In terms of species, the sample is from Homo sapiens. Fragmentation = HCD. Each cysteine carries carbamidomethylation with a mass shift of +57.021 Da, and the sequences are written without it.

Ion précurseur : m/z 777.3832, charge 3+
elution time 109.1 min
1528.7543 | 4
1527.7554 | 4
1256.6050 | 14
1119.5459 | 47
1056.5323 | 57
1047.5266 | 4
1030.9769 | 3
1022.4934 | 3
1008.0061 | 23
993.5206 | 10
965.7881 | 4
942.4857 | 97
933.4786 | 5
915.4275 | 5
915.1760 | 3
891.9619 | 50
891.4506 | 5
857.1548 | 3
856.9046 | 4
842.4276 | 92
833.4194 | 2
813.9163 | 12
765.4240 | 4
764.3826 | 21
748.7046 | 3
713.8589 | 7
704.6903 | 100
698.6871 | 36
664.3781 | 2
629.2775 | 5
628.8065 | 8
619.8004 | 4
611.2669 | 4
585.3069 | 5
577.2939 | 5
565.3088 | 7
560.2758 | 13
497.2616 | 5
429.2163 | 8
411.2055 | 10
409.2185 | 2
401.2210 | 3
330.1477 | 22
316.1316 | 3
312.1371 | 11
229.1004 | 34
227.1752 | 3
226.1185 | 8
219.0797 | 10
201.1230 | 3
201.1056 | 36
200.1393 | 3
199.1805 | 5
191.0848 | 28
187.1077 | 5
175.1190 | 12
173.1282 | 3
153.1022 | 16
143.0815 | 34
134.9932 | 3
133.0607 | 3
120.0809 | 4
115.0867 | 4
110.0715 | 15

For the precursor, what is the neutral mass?
The neutral mass is 2329.128 Da, from (m/z − 1.00728) × 3.

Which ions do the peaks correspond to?
175.12 (y1) | 577.29 (y5) | 891.45 (y8) | 1022.49 (y9) | 1119.55 (y10) | 560.28 (y10^2+) | 1256.61 (y11) | 628.81 (y11^2+) | 713.86 (y13^2+) | 1527.76 (y14) | 764.38 (y14^2+) | 813.92 (y15^2+) | 842.43 (y16^2+) | 891.96 (y17^2+) | 942.49 (y18^2+) | 1008.01 (y19^2+) | 1056.53 (y20^2+) | 704.69 (y20^3+) | 219.08 (b2) | 316.13 (b3) | 619.80 (y11-18^2+) | 833.42 (y16-18^2+) | 933.48 (y18-18^2+) | 1047.53 (y20-18^2+) | 629.28 (b6-18) | 191.08 (a2) | 173.13 (int TV-28) | 201.11 (int MP-28) | 201.12 (int TV) | 229.10 (int MP) | 312.14 (int PMT-18) | 330.15 (int PMT) | 409.22 (int TGIH) | 429.22 (int PMTV) | 585.31 (int PMTVGV) | 110.07 (immonium H) | 1528.75 (y14 iso1)

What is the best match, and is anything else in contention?
SMPMTVGVTGIHPMNSISSLDR
ID confidence: 99%